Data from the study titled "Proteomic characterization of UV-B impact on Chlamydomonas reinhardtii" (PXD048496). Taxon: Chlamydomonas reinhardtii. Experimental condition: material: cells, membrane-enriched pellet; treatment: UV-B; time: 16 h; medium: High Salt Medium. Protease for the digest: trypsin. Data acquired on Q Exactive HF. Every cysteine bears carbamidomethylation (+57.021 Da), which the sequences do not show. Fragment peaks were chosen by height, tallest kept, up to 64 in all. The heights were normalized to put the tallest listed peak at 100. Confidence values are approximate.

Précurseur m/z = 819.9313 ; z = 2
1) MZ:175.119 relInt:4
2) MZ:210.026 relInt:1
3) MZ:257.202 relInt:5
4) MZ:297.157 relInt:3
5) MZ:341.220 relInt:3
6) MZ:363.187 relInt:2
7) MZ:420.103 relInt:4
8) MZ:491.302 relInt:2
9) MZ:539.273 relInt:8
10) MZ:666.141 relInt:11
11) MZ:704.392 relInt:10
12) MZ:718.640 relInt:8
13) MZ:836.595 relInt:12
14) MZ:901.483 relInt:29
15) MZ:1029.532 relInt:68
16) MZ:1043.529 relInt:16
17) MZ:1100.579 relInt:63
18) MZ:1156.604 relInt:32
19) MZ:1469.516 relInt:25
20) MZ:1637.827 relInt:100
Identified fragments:
175.12 → y1 +R
901.48 → y10
1029.53 → y12 +GA
1100.58 → y13 +A
First choice: [Gln->pyro-Glu]-QLKGEAGAAQAAAATAAR
Reliability: uncertain
Also possible: n/a
Neutral mass: 1637.848 Da